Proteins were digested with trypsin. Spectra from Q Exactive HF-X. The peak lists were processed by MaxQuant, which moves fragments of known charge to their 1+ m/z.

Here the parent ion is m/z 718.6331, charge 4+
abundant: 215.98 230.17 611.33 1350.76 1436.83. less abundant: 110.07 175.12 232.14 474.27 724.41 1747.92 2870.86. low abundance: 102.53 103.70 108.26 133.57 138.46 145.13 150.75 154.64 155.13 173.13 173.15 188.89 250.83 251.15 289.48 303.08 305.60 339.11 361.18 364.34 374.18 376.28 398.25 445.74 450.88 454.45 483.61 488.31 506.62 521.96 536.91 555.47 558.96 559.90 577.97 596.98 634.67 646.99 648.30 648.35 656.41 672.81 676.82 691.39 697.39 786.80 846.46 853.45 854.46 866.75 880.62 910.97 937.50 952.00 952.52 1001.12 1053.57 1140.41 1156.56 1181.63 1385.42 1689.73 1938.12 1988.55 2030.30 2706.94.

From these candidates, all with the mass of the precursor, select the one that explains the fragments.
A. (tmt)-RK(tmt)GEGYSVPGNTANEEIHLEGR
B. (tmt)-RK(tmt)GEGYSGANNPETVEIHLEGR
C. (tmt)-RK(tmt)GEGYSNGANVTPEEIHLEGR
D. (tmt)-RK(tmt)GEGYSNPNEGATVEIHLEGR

(D)

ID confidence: 99%
Marked peaks: 175.12 [y1]; 232.14 [y2]; 361.18 [y3]; 474.27 [y4]; 611.33 [y5]; 724.41 [y6]; 853.45 [y7]; 952.52 [y8]; 1053.57 [y9]; 1181.63 [y11]; 1350.76 [b8]; 1747.92 [b12]; 952.00 [b14-NH3^2+]; 251.15 [int IH]; 110.07 [imm H]; 230.17 [whole tag]